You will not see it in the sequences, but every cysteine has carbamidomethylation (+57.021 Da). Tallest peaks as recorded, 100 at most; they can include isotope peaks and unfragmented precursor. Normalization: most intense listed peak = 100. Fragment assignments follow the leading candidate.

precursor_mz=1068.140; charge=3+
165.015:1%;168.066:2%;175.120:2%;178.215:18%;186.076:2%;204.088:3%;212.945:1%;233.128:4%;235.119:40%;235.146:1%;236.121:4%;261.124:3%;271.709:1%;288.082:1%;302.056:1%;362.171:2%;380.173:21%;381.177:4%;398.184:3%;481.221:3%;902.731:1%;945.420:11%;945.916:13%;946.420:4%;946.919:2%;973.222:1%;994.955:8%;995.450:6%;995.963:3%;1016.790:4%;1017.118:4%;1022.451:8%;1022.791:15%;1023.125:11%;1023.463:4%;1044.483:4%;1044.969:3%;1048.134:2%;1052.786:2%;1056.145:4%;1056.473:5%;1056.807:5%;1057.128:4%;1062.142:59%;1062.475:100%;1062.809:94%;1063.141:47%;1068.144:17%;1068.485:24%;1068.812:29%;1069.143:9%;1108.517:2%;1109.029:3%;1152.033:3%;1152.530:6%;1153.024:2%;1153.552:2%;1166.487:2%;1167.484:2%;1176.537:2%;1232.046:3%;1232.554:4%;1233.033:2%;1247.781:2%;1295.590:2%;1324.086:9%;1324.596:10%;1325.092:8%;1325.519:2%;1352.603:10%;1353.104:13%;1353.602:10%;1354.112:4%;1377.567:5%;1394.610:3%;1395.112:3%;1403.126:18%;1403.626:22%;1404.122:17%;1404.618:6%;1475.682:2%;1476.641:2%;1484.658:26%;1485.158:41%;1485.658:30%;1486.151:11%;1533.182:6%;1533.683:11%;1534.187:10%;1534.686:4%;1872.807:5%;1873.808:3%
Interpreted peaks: 1062.475 [p-H2O^3+ M+1] | 1062.809 [p-H2O^3+ M+2] | 1062.142 [p-H2O^3+] | 1063.141 [p-H2O^3+ M+3] | 1485.158 [y26^2+ M+1] | 235.119 [b2] | 1485.658 [y26^2+ M+2] | 1068.812 [p^3+ M+2] | 1484.658 [y26^2+] | 1068.485 [p^3+ M+1] | 1403.626 [y25^2+ M+1] | 380.173 [b3-H2O] | 1403.126 [y25^2+] | 1404.122 [y25^2+ M+2] | 1068.144 [p^3+] | 1022.791 [y27^3+ M+1] | 945.916 [y16^2+ M+1] | 1353.104 [y24^2+ M+1] | 1023.125 [y27^3+ M+2] | 945.420 [y16^2+] | 1533.683 [y27^2+ M+1] | 1486.151 [y26^2+ M+3] | 1352.603 [y24^2+] | 1534.187 [y27^2+ M+2] | 1324.596 [y23^2+ M+1] | 1353.602 [y24^2+ M+2] | 1324.086 [y23^2+] | 1069.143 [p^3+ M+3] | 994.955 [y17^2+] | 1022.451 [y27^3+] | 1325.092 [y23^2+ M+2] | 995.450 [y17^2+ M+1] | 1533.182 [y27^2+] | 1404.618 [y25^2+ M+3] | 1152.530 [y20^2+ M+1] | 1377.567 [y12] | 1872.807 [y16-NH3] | 1023.463 [y27^3+ M+3] | 1534.686 [y27^2+ M+3] | 946.420 [y16^2+ M+2] | 1232.554 [y21^2+ M+1] | 1354.112 [y24^2+ M+3] | 236.121 [b2 M+1] | 381.177 [b3-H2O M+1] | 233.128 [internal-PY-CO] | 1044.483 [y18^2+] | 261.124 [internal-PY] | 1152.033 [y20^2+] | 1232.046 [y21^2+] | 398.184 [b3] | 1873.808 [y16-NH3 M+1] | 1395.112 [y25-NH3^2+ M+1] | 1394.610 [y25-NH3^2+] | 481.221 [b4-H2O] | 946.919 [y16^2+ M+3] | 1295.590 [b12-H2O] | 1153.024 [y20^2+ M+2] | 175.120 [y1] | 1108.517 [y19^2+] | 362.171 [internal-PYT]
Best hit: HPYTGPSCSQVVPVCRPNPCQNSGTCSR, 99%
Formula: C129H204N44O44S4
Calculated monoisotopic mass: 3201.3961 Da
Intensity explained: 91%
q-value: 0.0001
Neutral mass: 3201.398 Da
Order taken from the database: P6-S7, P13-R16, P17-S27

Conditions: Sample species: Macaca mulatta. Sample details: material: depleted plasma; health: cortical injury of primary motor cortex; time: 14 days after injury (before second infusion). The proteins were cleaved with trypsin. Setup: Orbitrap Fusion Lumos, HCD.